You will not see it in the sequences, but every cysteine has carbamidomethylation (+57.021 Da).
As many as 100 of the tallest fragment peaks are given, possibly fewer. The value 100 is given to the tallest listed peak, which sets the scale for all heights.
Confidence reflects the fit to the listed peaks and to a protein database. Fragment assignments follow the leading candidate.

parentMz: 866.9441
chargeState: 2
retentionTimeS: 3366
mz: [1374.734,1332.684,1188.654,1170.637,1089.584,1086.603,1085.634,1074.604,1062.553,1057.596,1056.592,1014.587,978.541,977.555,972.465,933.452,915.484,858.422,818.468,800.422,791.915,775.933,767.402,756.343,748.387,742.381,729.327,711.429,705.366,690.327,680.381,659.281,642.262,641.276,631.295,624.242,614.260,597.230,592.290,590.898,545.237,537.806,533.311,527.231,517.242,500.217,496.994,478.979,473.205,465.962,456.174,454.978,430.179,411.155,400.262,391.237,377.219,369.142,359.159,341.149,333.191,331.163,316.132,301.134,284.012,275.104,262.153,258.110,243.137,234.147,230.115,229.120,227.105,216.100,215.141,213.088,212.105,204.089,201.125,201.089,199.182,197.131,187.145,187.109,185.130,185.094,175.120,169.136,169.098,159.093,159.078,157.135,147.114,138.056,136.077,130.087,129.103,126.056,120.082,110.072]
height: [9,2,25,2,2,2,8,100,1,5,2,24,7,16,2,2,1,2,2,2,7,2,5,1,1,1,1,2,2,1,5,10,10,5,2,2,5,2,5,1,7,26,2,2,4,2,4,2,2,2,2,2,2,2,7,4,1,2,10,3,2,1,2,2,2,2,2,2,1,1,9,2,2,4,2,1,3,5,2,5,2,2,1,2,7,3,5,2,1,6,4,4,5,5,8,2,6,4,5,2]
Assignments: 175.120 = y1, 262.153 = y2, 333.191 = y3, 533.311 = y5, 680.381 = y6, 767.402 = y7, 977.555 = y9, 1074.604 = y10, 537.806 = y10++, 1188.654 = y11, 1374.734 = y12, 159.078 = b2, 230.115 = b3, 359.159 = b4, 545.237 = b5, 659.281 = b6, 756.343 = b7, 1056.592 = y10-H2O, 1057.596 = y10-NH3, 1170.637 = y11-H2O, 212.105 = b3-H2O, 341.149 = b4-H2O, 527.231 = b5-H2O, 641.276 = b6-H2O, 642.262 = b6-NH3, 331.163 = a4, 517.242 = a5, 858.422 = prec-NH3++, 157.135 = internal LA-CO, 185.130 = internal LA, 201.089 = internal AE, 201.125 = internal LS, 258.110 = internal GAE, 301.134 = internal WN, 316.132 = internal EW, 430.179 = internal EWN, 120.082 = immonium F, 159.093 = immonium W
Peptide candidates:
1) TGAEWNPPLSFSLASR	very strong, 99%
Modified residues: none; Molecular formula: C78H117N21O24; Cleavages seen: 12 of 15; Source protein: Protocadherin-20 (PCDH20, Q8N6Y1); Residues the ladder does not order: T1-G2, P8-L9, S12-L13

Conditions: This sample is of Homo sapiens origin. The digest was prepared with trypsin. Fragmentation method: HCD.